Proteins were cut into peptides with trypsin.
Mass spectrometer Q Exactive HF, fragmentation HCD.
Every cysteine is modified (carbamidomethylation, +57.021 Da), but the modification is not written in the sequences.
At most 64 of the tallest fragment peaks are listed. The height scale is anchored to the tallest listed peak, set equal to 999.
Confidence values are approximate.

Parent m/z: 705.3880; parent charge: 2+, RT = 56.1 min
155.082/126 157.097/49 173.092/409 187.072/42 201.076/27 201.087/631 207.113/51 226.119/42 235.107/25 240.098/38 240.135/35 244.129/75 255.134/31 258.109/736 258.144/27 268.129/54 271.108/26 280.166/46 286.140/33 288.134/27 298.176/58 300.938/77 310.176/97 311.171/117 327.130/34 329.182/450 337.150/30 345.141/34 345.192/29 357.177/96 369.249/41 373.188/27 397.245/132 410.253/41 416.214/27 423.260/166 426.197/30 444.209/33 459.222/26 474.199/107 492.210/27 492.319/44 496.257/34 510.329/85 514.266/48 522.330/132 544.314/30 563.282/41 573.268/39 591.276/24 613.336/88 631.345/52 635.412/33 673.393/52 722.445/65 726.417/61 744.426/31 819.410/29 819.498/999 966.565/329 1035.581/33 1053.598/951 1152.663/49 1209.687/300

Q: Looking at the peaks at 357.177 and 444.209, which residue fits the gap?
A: The step is 87.032; serine (S) has residue mass 87.032 and matches it.

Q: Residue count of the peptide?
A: It contains 13 residues.

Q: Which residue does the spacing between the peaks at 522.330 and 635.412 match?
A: The gap is 113.082, which matches leucine or isoleucine (L/I), residue mass 113.084.

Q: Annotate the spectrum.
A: 310.176 = y2, 423.260 = y3, 522.330 = y4, 635.412 = y5, 722.445 = y6, 819.498 = y7, 410.253 = y7^2, 966.565 = y8, 1053.598 = y9, 1152.663 = y10, 1209.687 = y11, 201.087 = b2, 258.109 = b3, 357.177 = b4, 444.209 = b5, 591.276 = b6, 1035.581 = y9-H2O, 240.098 = b3-H2O, 426.197 = b5-H2O, 573.268 = b6-H2O, 173.092 = a2, 329.182 = a4, 416.214 = a5, 563.282 = a6, 157.097 = int GV, 187.072 = int EG, 207.113 = int SF-CO, 226.119 = int GVS-H2O, 235.107 = int SF, 244.129 = int GVS, 268.129 = int EGV-H2O, 280.166 = int PSI-H2O, 286.140 = int EGV, 298.176 = int PSI, 397.245 = int PSIV, 510.329 = int PSIVL, 673.393 = int PSIVLY

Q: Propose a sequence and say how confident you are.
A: AEGVSFPSIVLYK [confident]